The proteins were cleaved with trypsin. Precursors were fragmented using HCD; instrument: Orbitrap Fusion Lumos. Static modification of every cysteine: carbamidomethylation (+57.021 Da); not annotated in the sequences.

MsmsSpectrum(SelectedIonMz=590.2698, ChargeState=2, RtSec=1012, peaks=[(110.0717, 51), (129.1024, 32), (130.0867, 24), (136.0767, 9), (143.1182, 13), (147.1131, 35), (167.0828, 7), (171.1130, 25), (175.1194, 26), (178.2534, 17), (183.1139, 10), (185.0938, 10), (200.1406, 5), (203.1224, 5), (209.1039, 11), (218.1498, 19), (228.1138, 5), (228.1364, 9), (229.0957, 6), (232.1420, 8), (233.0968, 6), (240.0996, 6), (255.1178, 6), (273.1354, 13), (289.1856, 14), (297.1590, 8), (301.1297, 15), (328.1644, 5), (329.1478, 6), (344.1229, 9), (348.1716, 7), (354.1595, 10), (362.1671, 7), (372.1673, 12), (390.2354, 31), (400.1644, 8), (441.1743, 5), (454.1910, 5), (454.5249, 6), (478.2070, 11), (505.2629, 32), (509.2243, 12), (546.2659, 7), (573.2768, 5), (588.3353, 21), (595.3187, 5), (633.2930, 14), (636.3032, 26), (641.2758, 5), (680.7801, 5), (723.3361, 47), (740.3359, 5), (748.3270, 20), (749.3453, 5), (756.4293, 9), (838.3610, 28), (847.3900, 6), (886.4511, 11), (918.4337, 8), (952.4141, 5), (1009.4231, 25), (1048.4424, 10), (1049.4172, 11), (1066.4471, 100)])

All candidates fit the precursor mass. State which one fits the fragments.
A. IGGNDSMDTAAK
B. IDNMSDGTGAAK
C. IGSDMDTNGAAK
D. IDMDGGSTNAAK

Choose A, IGGNDSMDTAAK. The counts of b and y ions that match are 14 for A, 4 for B, 6 for C and 4 for D.

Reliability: 99%
Peak identities: 147.11 (y1 +K); 218.15 (y2 +A); 289.19 (y3 +A); 390.24 (y4 +T); 505.26 (y5 +D); 636.30 (y6 +M); 723.34 (y7 +S); 362.17 (y7^2); 838.36 (y8 +D); 952.41 (y9 +N); 1009.42 (y10 +G); 1066.45 (y11 +G); 171.11 (b2 +IG); 228.14 (b3 +G); 129.10 (y1-H2O); 130.09 (y1-NH3); 1048.44 (y11-H2O); 1049.42 (y11-NH3); 143.12 (a2); 200.14 (a3); 229.10 (internal-GGN); 344.12 (internal-GGND)